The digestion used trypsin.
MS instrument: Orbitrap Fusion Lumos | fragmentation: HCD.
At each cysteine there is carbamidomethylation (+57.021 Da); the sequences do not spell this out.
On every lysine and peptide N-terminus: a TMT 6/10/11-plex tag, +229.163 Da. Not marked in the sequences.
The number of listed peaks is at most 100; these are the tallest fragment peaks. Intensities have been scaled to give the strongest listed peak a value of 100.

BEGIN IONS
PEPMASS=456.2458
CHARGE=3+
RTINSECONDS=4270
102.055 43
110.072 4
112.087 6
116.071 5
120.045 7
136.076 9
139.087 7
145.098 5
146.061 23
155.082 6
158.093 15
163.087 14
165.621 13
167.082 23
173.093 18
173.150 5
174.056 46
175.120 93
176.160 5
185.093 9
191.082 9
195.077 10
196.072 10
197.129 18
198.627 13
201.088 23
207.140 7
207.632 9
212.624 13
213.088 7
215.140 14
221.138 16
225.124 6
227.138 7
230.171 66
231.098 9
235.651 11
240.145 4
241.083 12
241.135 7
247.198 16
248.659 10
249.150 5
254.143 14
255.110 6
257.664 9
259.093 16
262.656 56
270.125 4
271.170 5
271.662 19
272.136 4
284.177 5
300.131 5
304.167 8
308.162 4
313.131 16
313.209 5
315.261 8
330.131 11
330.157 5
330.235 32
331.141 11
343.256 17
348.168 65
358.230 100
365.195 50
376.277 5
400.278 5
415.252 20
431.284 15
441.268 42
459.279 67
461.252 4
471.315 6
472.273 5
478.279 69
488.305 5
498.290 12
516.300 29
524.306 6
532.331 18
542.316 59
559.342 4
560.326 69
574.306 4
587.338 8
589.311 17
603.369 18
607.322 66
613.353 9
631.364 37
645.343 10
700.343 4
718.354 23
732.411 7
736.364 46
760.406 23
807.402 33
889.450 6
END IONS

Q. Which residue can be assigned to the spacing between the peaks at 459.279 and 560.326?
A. The match is threonine (T): gap 101.047, residue mass 101.048.

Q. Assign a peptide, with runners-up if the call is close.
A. QTTAEEIW(kyn)R
Est. probability: 90%

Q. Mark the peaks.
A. 175.120: y1, 365.195: y2, 478.279: y3, 607.322: y4, 304.167: y4²⁺, 736.364: y5, 807.402: y6, 358.230: b1, 459.279: b2, 560.326: b3, 631.364: b4, 760.406: b5, 889.450: b6, 158.093: y1-NH3, 348.168: y2-NH3, 461.252: y3-NH3, 589.311: y4-H2O, 718.354: y5-H2O, 441.268: b2-H2O, 542.316: b3-H2O, 613.353: b4-H2O, 330.235: a1, 431.284: a2, 532.331: a3, 603.369: a4, 732.411: a5, 145.098: internal-TA-CO, 155.082: internal-TA-H2O, 173.093: internal-TA, 201.088: internal-AE, 231.098: internal-EE-CO, 241.083: internal-EE-H2O, 259.093: internal-EE, 330.131: internal-AEE, 102.055: immonium E, 112.087: immonium R-NH3, 230.171: tag ion

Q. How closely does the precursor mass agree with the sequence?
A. Expected m/z 456.2437; deviation +4.7 ppm.

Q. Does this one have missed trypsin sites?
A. Zero.